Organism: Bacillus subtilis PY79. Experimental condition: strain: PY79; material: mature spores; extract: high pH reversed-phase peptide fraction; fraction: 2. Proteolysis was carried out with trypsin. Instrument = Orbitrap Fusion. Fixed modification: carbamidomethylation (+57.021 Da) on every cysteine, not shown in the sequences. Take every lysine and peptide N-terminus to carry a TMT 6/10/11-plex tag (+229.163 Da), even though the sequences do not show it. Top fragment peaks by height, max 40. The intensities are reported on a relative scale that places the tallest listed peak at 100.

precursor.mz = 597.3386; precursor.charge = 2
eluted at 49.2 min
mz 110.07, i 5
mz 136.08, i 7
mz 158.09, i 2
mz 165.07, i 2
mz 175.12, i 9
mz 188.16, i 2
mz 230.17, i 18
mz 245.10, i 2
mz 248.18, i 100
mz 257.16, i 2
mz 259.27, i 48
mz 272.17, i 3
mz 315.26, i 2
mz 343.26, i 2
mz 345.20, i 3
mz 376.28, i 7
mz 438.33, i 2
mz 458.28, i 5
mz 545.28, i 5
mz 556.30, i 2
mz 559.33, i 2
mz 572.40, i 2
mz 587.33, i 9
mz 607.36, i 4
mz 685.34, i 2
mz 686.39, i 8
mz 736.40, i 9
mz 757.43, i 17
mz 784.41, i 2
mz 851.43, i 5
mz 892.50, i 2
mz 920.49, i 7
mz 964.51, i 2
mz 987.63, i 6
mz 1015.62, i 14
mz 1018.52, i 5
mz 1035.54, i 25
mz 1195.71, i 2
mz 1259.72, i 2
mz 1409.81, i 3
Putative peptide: IDEVAYVR (0.99)
Mods: only the fixed ones
Chemical formula: C51[13C]4H89N12[15N]O16
Monoisotopic mass: 1192.6655 Da
Error: -2.4 ppm
Explained intensity: 31%
Cleavages seen: 7 of 7
Species: Bacillus subtilis
Fragment assignments:
mz 110.07, i 5, annotation unassigned
mz 136.08, i 7, annotation Imm-Y
mz 158.09, i 2, annotation y1-NH3
mz 165.07, i 2, annotation unassigned
mz 175.12, i 9, annotation y1
mz 188.16, i 2, annotation unassigned
mz 230.17, i 18, annotation intact tag
mz 245.10, i 2, annotation unassigned
mz 248.18, i 100, annotation unassigned
mz 257.16, i 2, annotation y2-NH3
mz 259.27, i 48, annotation unassigned
mz 272.17, i 3, annotation unassigned
mz 315.26, i 2, annotation a1
mz 343.26, i 2, annotation b1
mz 345.20, i 3, annotation unassigned
mz 376.28, i 7, annotation unassigned
mz 438.33, i 2, annotation unassigned
mz 458.28, i 5, annotation b2
mz 545.28, i 5, annotation unassigned
mz 556.30, i 2, annotation unassigned
mz 559.33, i 2, annotation a3
mz 572.40, i 2, annotation unassigned
mz 587.33, i 9, annotation b3
mz 607.36, i 4, annotation y5
mz 685.34, i 2, annotation unassigned
mz 686.39, i 8, annotation b4
mz 736.40, i 9, annotation y6
mz 757.43, i 17, annotation b5
mz 784.41, i 2, annotation unassigned
mz 851.43, i 5, annotation y7
mz 892.50, i 2, annotation a6
mz 920.49, i 7, annotation b6
mz 964.51, i 2, annotation unassigned
mz 987.63, i 6, annotation unassigned
mz 1015.62, i 14, annotation unassigned
mz 1018.52, i 5, annotation unassigned
mz 1035.54, i 25, annotation unassigned
mz 1195.71, i 2, annotation unassigned
mz 1259.72, i 2, annotation unassigned
mz 1409.81, i 3, annotation unassigned